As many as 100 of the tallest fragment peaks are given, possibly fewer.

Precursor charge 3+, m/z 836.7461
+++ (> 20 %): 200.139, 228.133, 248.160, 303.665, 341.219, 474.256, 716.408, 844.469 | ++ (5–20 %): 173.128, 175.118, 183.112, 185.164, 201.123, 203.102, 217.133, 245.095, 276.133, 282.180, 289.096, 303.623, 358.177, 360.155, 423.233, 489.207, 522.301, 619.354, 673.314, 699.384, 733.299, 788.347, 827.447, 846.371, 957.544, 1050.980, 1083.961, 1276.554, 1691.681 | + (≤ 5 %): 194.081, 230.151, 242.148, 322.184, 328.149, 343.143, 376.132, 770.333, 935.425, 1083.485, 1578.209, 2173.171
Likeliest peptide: LSC[Carbamidomethyl]QPM[Oxidation]LSLDDFQLQPPVTFR
ID confidence: 0.99
Modifications: carbamidomethylation on C3 and oxidation on M6; Elemental formula: C111H174N28O34S2; Calculated mass: 2507.2189 Da; Precursor mass error: -1.0 ppm; Matched intensity: 49%; Bond coverage: 13 of 20; Protein: Nucleoplasmin-3 (NPM3, O75607); Measured neutral mass: 2507.216 Da
Peak annotations:
- 173.13: a2
- 175.12: y1
- 183.11: b2-H2O
- 201.12: b2
- 242.15: int QL
- 245.10: int PM[Oxidation]
- 276.13: int FQ
- 289.10: int C[Carbamidomethyl]Q
- 322.18: y2
- 343.14: b3-H2O
- 358.18: int PM[Oxidation]L
- 423.23: y3
- 489.21: b4
- 522.30: y4
- 619.35: y5
- 673.31: int PM[Oxidation]LSLD
- 699.38: y6-NH3
- 716.41: y6
- 733.30: b6
- 827.45: y7-NH3
- 844.47: y7
- 846.37: b7
- 957.54: y8
- 1276.55: b11

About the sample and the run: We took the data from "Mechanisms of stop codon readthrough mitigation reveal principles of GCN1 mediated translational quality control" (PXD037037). Species listed for the study: Caenorhabditis elegans and Homo sapiens. Peptides were generated by digestion with trypsin. Fragment spectra were generated by HCD and measured on Q Exactive HF.